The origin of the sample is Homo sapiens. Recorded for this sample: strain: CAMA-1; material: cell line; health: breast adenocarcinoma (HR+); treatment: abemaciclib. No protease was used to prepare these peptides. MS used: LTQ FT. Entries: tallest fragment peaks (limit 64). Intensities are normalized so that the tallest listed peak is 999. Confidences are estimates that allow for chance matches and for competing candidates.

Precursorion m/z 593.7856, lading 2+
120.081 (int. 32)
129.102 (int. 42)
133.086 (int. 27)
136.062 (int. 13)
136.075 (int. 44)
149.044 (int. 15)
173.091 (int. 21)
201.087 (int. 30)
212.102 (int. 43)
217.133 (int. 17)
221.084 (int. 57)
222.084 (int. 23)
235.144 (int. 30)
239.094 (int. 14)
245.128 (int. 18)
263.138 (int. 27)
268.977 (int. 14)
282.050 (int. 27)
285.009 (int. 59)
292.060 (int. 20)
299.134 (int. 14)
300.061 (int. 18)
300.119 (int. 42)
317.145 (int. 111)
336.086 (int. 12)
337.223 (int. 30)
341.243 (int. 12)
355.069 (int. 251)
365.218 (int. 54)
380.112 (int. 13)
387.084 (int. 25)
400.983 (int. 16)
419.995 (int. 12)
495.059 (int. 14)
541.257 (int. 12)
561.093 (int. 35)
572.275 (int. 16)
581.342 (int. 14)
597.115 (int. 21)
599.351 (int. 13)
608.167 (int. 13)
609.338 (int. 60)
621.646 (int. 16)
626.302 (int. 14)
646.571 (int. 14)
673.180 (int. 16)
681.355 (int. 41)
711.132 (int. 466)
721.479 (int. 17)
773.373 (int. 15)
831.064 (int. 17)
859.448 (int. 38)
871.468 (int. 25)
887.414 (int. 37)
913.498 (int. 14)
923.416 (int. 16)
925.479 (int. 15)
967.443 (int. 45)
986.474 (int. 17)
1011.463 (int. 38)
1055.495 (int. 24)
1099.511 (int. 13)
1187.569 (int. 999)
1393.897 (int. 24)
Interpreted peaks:
  626.302 y5
  773.373 y6 +F
  887.414 y7 +N
  986.474 y8 +V
  201.087 b2 +AE
  173.091 a2
  120.081 F immonium
Interpretation: AEVNFGWNHL
Chance of being right: 90%
Mods: none
Formula: C55H75N15O15
Precursor mass error: -0.1 ppm
Explained intensity: 5%
Bonds covered: 4 of 9
Protein match: Wolframin (WFS1, O76024)
Position in protein: 393-402
Order not shown by the fragments: A1-E2, G6-L10